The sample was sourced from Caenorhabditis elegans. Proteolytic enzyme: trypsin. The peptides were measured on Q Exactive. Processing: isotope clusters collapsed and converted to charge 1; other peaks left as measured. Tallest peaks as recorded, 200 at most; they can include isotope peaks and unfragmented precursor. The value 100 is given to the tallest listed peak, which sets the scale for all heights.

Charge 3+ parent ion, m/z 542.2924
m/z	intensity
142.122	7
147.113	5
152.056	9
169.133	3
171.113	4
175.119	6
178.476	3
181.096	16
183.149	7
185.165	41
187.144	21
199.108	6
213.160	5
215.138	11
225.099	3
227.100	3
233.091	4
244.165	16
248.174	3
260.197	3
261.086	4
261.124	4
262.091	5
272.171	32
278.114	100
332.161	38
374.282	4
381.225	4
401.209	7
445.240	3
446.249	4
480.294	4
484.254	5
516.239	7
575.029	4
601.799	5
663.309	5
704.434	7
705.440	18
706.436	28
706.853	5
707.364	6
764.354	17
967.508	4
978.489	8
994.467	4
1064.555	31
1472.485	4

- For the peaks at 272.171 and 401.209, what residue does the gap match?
  It works out to 129.038, which fits glutamate (E) (residue mass 129.043).

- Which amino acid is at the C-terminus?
  That is arginine (R).

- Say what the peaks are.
  175.119 y1 | 272.171 y2 | 401.209 y3 | 516.239 y4 | 663.309 y5 | 332.161 y5²⁺ | 764.354 y6 | 978.489 y8 | 601.799 y10²⁺ | 706.853 y12²⁺ | 213.160 b2 | 185.165 a2

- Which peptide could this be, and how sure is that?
  VLPLSHTITFDEPR, probability 99%

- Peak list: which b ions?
  b2.

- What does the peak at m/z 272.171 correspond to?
  It is y2 at m/z 272.171: the last 2 residues (PR), charge 1+.